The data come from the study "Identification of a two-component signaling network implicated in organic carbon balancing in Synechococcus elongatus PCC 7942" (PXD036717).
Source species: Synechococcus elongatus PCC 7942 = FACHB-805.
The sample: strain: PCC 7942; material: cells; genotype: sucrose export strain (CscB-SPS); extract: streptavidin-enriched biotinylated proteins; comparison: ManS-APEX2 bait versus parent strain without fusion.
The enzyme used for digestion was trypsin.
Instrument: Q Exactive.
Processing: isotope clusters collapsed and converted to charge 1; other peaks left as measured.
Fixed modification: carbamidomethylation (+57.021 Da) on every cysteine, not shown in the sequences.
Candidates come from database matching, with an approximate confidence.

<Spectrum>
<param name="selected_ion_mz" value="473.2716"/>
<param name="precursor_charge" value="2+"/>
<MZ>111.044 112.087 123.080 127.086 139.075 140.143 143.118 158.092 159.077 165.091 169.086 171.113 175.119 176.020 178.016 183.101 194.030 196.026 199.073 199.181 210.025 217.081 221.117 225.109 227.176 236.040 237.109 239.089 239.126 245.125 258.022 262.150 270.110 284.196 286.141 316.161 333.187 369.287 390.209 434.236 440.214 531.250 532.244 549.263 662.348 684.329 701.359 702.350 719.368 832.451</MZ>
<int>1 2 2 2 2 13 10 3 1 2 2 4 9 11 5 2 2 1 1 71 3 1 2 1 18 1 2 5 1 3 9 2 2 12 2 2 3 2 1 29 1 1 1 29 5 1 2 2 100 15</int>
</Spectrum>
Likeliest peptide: LLGIDTASR
How sure: 99%
Formula: C40H72N12O14 | Calculated monoisotopic mass: 944.5291 Da | Precursor error: -0.5 ppm
Peaks accounted for: {"175.119": "y(1) +R", "262.150": "y(2) +S", "333.187": "y(3) +A", "434.236": "y(4) +T", "549.263": "y(5) +D", "662.348": "y(6) +I", "719.368": "y(7) +G", "832.451": "y(8) +L", "227.176": "b(2) +LL", "284.196": "b(3) +G", "158.092": "y(1)-NH3", "245.125": "y(2)-NH3", "316.161": "y(3)-NH3", "531.250": "y(5)-H2O", "701.359": "y(7)-H2O", "199.181": "a(2)", "143.118": "int. LG-CO", "159.077": "int. AS", "171.113": "int. LG", "199.073": "int. DT-H2O", "217.081": "int. DT", "286.141": "int. GID", "112.087": "Imm-R-NH3"}